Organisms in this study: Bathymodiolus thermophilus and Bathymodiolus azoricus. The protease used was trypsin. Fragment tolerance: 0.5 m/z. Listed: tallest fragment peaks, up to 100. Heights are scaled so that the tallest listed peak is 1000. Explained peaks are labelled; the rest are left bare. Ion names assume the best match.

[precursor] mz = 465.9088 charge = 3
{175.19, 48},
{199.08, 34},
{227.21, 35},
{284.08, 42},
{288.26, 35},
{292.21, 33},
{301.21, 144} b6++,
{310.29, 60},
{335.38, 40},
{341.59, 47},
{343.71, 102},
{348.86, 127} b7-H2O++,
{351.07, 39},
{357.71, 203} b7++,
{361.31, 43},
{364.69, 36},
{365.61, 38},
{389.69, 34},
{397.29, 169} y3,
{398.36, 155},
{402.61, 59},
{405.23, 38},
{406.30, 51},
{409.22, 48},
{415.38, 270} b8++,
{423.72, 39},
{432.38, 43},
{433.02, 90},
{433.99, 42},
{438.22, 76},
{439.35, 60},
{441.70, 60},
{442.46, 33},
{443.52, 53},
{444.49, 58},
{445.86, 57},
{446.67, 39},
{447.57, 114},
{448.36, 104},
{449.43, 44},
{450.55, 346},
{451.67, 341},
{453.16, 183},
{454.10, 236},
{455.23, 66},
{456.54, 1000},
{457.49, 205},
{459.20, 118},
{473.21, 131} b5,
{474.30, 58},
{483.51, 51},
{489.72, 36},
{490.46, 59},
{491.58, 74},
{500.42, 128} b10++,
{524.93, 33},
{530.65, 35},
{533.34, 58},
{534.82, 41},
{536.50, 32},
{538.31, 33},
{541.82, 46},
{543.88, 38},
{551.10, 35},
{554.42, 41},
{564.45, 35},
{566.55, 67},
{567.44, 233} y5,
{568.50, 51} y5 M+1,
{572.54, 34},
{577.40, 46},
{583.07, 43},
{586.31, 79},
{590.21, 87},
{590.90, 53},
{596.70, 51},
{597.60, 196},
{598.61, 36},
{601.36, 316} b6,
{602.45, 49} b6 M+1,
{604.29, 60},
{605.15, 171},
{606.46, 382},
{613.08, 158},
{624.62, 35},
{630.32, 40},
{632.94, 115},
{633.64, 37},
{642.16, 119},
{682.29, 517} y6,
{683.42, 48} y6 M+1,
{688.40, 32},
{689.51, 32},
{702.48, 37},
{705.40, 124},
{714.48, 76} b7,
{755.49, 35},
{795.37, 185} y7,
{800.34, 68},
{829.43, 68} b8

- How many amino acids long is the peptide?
  Number of residues: 13.

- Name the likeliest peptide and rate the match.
  1) KTDGAQLDVASYK, probability 0.99